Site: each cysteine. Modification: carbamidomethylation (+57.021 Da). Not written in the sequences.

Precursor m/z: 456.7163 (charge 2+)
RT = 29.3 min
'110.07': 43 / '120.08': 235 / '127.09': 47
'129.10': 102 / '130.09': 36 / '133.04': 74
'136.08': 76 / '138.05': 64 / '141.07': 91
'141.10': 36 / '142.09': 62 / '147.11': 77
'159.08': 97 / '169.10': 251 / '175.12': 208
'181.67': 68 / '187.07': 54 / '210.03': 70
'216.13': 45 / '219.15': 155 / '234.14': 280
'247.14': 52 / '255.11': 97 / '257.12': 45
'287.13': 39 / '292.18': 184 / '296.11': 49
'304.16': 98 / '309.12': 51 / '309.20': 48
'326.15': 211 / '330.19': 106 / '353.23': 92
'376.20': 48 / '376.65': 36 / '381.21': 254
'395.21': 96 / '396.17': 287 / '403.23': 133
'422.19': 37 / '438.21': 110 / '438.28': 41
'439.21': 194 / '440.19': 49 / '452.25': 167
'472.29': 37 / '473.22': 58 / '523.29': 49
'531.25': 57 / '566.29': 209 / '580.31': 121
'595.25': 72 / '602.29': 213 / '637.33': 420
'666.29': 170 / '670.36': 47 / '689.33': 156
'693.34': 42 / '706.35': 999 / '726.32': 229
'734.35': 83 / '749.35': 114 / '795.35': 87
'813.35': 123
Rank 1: VFASDM(ox)AR
Estimated confidence: 90%
Formula: C38H61N11O13S; Precursor error: +1.0 ppm; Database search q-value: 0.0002; Neutral mass: 911.418 Da; Order not fixed by the main ion series: S4-A7
Matched peaks: imm F 120.08; y1 175.12; a2 219.15; b2 247.14; y5-CH4SO 531.25; y5 595.25; y6-CH4SO 602.29; y6 666.29; y7-CH4SO 749.35; y7 813.35

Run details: The biological material was derived from Mycobacterium tuberculosis H37Rv. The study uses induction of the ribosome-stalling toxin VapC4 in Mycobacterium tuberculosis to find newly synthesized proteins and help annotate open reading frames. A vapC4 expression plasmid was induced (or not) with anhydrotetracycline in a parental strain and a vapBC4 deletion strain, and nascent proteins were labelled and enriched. Protease used: trypsin. Instrument = Orbitrap Eclipse.